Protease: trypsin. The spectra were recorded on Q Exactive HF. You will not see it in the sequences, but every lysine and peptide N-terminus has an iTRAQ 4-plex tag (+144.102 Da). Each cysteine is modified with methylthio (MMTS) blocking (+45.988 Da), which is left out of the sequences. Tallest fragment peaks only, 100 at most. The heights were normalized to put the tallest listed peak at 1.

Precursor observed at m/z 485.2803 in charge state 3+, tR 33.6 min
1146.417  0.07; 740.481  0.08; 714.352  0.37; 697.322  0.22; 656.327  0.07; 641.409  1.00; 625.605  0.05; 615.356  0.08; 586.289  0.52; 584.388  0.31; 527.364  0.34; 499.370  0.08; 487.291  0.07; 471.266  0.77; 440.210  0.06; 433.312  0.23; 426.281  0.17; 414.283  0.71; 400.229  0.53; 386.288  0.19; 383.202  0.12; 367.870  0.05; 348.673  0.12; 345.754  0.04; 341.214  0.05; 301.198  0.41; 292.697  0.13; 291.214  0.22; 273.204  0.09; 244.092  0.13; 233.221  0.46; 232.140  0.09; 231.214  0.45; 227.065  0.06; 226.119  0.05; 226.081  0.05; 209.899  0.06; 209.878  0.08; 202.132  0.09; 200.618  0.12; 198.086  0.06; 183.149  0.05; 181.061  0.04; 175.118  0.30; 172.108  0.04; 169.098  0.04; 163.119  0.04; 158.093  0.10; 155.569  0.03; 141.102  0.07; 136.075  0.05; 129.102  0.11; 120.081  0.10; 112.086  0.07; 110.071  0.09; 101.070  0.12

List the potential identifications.
GVLLGGVQDAPAGR
How sure: very high, 99%

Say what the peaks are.
101.070 = imm(Q), 112.086 = imm(R-NH3), 141.102 = internal AP-CO, 158.093 = y1-NH3, 169.098 = internal AP, 175.118 = y1, 200.618 = y4++, 202.132 = b1, 226.119 = internal PAG, 232.140 = y2, 244.092 = internal QD, 273.204 = a2, 301.198 = b2, 348.673 = y7-H2O++, 383.202 = y4-NH3, 386.288 = a3, 400.229 = y4, 414.283 = b3, 471.266 = y5, 499.370 = a4, 527.364 = b4, 584.388 = b5, 586.289 = y6, 641.409 = b6, 697.322 = y7-NH3, 714.352 = y7, 740.481 = b7

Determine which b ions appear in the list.
b1, b2, b3, b4, b5, b6 and b7.

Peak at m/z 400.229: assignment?
At m/z 400.229: y4, corresponding to the last 4 residues (PAGR), charge 1+.